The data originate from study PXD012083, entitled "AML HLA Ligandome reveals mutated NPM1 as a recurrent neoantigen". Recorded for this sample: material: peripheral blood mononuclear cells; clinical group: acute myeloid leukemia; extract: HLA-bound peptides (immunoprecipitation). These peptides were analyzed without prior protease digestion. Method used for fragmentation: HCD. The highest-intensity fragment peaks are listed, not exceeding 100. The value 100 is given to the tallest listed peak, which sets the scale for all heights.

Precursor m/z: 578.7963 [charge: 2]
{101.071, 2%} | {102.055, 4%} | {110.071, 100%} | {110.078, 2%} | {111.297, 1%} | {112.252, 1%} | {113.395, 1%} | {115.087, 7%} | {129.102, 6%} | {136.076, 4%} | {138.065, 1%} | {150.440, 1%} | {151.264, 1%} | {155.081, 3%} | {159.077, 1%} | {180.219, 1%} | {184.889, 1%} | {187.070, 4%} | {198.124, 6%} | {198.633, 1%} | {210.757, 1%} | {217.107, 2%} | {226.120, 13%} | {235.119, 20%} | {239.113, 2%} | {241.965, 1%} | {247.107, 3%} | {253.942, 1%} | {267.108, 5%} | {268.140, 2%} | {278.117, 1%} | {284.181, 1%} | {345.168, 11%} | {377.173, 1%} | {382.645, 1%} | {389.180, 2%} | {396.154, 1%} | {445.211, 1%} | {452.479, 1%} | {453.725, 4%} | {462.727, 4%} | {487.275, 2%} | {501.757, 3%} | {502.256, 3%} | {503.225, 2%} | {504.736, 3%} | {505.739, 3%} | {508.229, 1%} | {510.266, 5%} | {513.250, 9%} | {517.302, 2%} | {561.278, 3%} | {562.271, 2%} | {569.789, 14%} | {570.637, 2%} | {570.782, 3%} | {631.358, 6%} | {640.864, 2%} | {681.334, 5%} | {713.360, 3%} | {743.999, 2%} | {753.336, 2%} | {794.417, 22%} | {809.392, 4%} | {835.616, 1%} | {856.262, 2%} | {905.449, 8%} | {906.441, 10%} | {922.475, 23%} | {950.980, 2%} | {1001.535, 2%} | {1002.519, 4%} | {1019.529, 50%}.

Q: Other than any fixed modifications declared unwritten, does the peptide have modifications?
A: The answer is no.

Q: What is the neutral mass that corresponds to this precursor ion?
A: Neutral mass = 2 × (m/z − 1.00728) = 1155.578 Da.

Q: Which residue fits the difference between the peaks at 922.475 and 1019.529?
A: It works out to 97.054, which fits proline (P) (residue mass 97.053).

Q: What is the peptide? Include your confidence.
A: HPQYNQRTI
Certainty: 0.99

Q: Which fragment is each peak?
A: 101.071 -> Imm-Q, 110.071 -> Imm-H, 136.076 -> Imm-Y, 198.124 -> int. PQ-CO, 217.107 -> b(2)-H2O, 226.120 -> int. PQ, 235.119 -> b(2), 345.168 -> b(3)-H2O, 389.180 -> int. PQY, 453.725 -> b(7)-H2O²⁺, 462.727 -> b(7)²⁺, 501.757 -> y(8)-NH3²⁺, 502.256 -> y(8)-NH3²⁺ isotope, 503.225 -> int. PQYN, 504.736 -> b(8)-NH3²⁺, 508.229 -> b(4)-H2O, 510.266 -> y(8)²⁺, 513.250 -> b(8)²⁺, 562.271 -> int. YNQR, 569.789 -> p-H2O²⁺, 631.358 -> y(5), 794.417 -> y(6), 905.449 -> y(7)-NH3, 906.441 -> b(7)-H2O, 922.475 -> y(7), 1019.529 -> y(8)

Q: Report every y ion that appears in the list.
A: y5, y6, y7 and y8.

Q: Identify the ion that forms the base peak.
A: That's Imm-H at m/z 110.071, in other words the immonium ion of histidine.

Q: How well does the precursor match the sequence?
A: The calculated value is m/z 578.7965, and the resulting error is -0.4 ppm.